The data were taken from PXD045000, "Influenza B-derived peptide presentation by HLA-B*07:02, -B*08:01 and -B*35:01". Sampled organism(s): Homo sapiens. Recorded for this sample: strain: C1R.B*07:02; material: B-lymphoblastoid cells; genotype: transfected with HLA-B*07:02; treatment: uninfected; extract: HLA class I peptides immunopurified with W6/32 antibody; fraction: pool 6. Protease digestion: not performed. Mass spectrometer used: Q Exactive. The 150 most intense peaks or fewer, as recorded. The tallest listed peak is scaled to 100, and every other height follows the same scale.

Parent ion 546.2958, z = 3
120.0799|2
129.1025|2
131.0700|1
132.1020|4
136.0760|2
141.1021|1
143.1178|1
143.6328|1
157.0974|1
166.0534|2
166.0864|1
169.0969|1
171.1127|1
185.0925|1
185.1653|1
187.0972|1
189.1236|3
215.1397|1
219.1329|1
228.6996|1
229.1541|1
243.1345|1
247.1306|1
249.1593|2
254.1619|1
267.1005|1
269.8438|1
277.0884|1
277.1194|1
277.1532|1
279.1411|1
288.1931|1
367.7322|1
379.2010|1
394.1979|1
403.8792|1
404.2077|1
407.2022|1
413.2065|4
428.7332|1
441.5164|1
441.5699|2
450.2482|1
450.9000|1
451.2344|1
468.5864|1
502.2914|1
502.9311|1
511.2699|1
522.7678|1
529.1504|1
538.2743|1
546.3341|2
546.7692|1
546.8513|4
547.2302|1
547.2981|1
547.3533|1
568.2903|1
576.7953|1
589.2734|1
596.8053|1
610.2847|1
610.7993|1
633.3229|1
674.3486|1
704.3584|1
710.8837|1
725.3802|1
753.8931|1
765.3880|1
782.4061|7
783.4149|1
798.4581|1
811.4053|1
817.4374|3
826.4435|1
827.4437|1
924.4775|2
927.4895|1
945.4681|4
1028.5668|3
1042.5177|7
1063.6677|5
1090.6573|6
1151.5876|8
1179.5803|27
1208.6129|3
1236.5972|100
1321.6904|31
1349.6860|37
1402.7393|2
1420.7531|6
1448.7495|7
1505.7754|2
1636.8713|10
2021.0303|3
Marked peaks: 132.1020 -> y1; 189.1236 -> y2; 288.1931 -> y3; 254.1619 -> b2; 782.4061 -> b6; 945.4681 -> b7; 1042.5177 -> b8; 1179.5803 -> b9; 1236.5972 -> b10; 1349.6860 -> b11; 1448.7495 -> b12; 1505.7754 -> b13; 171.1127 -> y2-H2O; 1151.5876 -> a9; 1208.6129 -> a10; 1321.6904 -> a11; 1420.7531 -> a12; 1636.8713 -> p; 129.1025 -> internal-VG-CO; 157.0974 -> internal-VG; 136.0760 -> immonium Y; 783.4149 -> b6 iso1
Potential peptides: {"RPRAWDYPHGLVGL": 0.99}
Modifications: none | Calculated mass: 1635.8634 Da | Backbone bonds with an ion: 9 of 13 | Organism: Homo sapiens | Neutral mass: 1635.866 Da | Order taken from the database: R1-P2, R3-D6